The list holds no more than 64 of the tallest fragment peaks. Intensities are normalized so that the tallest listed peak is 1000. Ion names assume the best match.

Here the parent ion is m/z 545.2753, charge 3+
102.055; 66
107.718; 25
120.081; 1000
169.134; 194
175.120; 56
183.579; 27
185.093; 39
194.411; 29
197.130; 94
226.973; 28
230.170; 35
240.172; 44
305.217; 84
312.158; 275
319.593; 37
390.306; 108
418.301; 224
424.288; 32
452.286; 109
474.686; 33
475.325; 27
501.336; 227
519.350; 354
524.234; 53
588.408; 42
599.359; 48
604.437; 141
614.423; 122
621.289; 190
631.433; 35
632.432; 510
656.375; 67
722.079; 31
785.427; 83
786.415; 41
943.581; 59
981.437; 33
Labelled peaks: 175.120 (y1) | 524.234 (y4) | 621.289 (y5) | 452.286 (b1) | 599.359 (b2) | 656.375 (b3) | 785.427 (b4) | 424.288 (a1) | 102.055 (immonium E) | 120.081 (immonium F) | 305.217 (tag ion)
Candidate: (tmtpro)-FFGEIDPSMMR (confident)
Modified residues: a TMTpro tag on the N-terminus
Precursor mass error: +4.6 ppm
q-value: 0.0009
Taxon: Mus musculus
Neutral mass: 1632.804 Da
Order not fixed by the main ion series: I5-D6, S8-M10

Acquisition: Species: Mus musculus. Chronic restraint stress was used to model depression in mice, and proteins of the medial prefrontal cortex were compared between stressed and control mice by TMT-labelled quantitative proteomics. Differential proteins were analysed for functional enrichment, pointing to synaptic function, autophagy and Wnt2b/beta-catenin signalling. Recorded for this sample: material: medial prefrontal cortex. For digestion, trypsin was used. Mass spectrometer: Orbitrap Fusion Lumos.